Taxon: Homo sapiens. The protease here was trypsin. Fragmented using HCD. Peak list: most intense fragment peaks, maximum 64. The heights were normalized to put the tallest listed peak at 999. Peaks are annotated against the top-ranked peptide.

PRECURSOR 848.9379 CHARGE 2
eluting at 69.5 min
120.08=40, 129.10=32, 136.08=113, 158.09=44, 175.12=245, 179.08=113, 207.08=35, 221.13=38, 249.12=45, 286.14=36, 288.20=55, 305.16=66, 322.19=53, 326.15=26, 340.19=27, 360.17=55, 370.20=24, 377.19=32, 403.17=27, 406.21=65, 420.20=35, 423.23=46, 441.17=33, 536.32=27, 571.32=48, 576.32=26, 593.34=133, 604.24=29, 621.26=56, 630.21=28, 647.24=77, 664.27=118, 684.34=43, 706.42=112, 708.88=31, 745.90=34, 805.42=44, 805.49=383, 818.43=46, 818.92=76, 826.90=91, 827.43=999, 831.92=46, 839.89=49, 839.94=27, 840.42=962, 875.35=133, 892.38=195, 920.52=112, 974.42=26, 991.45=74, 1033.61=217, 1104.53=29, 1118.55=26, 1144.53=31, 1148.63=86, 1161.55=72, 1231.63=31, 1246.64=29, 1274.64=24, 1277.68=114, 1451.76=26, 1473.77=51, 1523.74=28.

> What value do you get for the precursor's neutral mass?
It is 1695.861 Da, since (m/z − 1.00728) × 2 gives that value.

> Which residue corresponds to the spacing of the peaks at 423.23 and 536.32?
Spacing 113.09 -> leucine or isoleucine (L/I), residue mass 113.08.

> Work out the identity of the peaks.
- 175.12: y1 +R
- 322.19: y2 +F
- 423.23: y3 +T
- 536.32: y4 +L
- 593.34: y5 +G
- 706.42: y6 +L
- 805.49: y7 +V
- 920.52: y8 +D
- 1033.61: y9 +L
- 1148.63: y10 +D
- 1277.68: y11 +E
- 745.90: y13++ +GR
- 207.08: b1 +(+43.01)-Y
- 420.20: b3 +GR
- 664.27: b5 +ED
- 892.38: b7 +LD
- 991.45: b8 +V
- 1104.53: b9 +L
- 1161.55: b10 +G
- 1274.64: b11 +L
- 158.09: y1-NH3
- 305.16: y2-NH3
- 406.21: y3-NH3
- 576.32: y5-NH3
- 708.88: y12-NH3++
- 1473.77: y13-NH3
- 403.17: b3-NH3
- 647.24: b5-NH3
- 875.35: b7-NH3
- 974.42: b8-NH3
- 1144.53: b10-NH3
- 179.08: a1
- 1246.64: a11
- 840.42: prec-NH3++
- 221.13: int TF-CO
- 249.12: int TF
- 120.08: immonium F
- 136.08: immonium Y

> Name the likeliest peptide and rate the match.
(+43.01)-YGREDLDVLGLTFR [very high]

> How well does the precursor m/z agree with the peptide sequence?
Error in ppm: +1.9 (calculated m/z 848.9363).